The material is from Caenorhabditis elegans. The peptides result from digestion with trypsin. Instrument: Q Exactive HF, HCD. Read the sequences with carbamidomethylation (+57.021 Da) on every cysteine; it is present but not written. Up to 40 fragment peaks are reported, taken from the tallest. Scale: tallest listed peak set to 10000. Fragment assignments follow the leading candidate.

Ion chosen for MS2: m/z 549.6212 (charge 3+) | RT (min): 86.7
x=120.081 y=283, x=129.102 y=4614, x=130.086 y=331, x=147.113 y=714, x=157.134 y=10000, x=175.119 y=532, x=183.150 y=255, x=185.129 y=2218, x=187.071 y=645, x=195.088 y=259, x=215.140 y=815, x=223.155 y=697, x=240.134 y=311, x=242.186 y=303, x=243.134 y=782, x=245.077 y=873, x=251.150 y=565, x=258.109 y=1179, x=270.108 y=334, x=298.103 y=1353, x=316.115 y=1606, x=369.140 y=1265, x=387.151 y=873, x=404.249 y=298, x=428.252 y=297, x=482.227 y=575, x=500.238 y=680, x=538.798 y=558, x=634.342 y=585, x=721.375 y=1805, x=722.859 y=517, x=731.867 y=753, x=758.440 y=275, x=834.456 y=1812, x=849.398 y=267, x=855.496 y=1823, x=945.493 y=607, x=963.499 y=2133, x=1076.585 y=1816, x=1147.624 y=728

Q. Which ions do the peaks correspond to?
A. 157.134 a2; 129.102 y1-H2O; 185.129 b2; 963.499 y8; 1076.585 y9; 834.456 y7; 721.375 y6; 316.115 internal EDA; 298.103 internal EDA-H2O; 258.109 internal DAA; 245.077 internal ED; 387.151 internal EDAA; 215.140 internal IE-CO; 243.134 internal IE; 731.867 y13++; 1147.624 y10; 147.113 y1; 500.238 b5; 187.071 internal DA; 945.493 y8-H2O; 634.342 y5; 482.227 b5-H2O; 538.798 y9++; 722.859 y13-H2O++; 130.086 y1-NH3; 404.249 y3

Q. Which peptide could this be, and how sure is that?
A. AIEDAALELSTEKEK - 99%

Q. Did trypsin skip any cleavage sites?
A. 1 in total, after K13.